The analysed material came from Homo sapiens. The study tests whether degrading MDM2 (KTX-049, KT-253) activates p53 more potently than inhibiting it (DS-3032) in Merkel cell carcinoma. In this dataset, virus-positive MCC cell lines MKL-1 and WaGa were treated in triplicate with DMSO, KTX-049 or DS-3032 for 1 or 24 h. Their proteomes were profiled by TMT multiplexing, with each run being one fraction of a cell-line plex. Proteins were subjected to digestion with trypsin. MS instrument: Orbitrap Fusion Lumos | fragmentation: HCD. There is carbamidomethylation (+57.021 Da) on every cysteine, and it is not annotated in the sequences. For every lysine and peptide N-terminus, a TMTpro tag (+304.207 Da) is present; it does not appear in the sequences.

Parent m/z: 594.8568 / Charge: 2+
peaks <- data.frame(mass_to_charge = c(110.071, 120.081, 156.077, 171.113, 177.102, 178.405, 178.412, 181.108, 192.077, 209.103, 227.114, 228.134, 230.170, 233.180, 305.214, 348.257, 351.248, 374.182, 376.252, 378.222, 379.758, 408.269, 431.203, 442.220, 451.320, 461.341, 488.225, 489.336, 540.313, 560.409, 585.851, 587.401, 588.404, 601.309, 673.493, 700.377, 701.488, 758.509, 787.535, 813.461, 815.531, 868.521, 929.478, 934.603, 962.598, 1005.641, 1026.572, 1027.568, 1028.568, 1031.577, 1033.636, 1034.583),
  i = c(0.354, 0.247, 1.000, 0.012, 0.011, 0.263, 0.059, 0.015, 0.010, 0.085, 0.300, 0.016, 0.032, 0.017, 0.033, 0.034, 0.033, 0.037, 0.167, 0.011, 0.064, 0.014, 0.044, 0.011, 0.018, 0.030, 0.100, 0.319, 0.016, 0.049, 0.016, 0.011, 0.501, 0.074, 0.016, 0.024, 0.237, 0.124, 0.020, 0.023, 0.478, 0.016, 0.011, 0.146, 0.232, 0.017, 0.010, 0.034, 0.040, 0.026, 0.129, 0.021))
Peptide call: ALVLGGFAH
How sure: 0.99
PTMs: only the fixed ones | Chemical formula: C50[13C]7H90N12[15N]2O13 | Monoisotopic mass: 1187.6987 Da | Backbone bonds with an ion: 8 of 8 | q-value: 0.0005 | Protein match: Exportin-4 (XPO4, Q9C0E2) | Species: Homo sapiens | Peptide ends: one end was not made by the enzyme | Stretches of unproven order: none
Explained peaks: 156.077 (y(1)), 588.404 (b(3)), 815.531 (b(6)), 110.071 (imm H), 489.336 (b(2)), 227.114 (y(2)), 120.081 (imm F), 701.488 (b(4)), 962.598 (b(7)), 376.252 (b(1)), 934.603 (a(7)), 1033.636 (b(8)), 758.509 (b(5)), 488.225 (y(5)), 209.103 (y(2)-H2O), 601.309 (y(6)), 560.409 (a(3)), 431.203 (y(4)), 374.182 (y(3)), 348.257 (a(1)), 305.214 (cleaved tag), 461.341 (a(2)), 700.377 (y(7)), 813.461 (y(8)), 787.535 (a(6)), 1005.641 (a(8)), 228.134 (int. LGG), 585.851 (prec-H2O++), 673.493 (a(4)), 171.113 (int. LG)